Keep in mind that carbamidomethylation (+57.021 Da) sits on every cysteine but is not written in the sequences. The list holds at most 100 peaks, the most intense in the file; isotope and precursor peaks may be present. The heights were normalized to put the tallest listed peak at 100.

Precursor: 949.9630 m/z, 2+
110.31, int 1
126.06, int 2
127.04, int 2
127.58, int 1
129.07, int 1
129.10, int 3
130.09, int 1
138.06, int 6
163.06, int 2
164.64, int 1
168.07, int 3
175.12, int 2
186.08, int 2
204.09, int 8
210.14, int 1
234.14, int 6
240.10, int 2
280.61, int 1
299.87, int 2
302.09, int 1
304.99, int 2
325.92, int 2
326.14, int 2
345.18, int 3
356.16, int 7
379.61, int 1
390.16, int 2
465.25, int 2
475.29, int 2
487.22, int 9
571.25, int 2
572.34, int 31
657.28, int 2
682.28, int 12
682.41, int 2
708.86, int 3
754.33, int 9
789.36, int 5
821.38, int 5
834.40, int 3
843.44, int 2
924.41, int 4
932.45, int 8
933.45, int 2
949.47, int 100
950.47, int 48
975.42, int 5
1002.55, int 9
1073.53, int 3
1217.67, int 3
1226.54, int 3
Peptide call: [Gln->pyro-Glu]-QSPSGNQSQSNTKPLQSK
Est. probability: 90%
Mods: cyclisation to pyroglutamate on the N-terminus; Molecular formula: C77H127N25O31; Error: -0.8 ppm; Intensity explained: 22%; From protein: Uncharacterized protein LOC725061 (LOC725061, A0A7M7LKI9); Position in protein: 591-608; Observed mass: 1897.911 Da; Order taken from the database: Q1-Q7, S8-Q9, S10-K13, L15-Q16, S17-K18
What each peak is: 129.10 -> y1-H2O | 130.09 -> y1-NH3 | 234.14 -> y2 | 345.18 -> y3-NH3 | 356.16 -> int PSGN | 475.29 -> y4 | 571.25 -> int PSGNQS | 572.34 -> y5 | 682.28 -> b7 | 1002.55 -> y9

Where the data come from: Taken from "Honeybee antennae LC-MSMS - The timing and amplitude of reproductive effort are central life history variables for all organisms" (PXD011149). The analysed material came from Apis mellifera. Digestion protease: trypsin. Acquisition instrument: Q Exactive.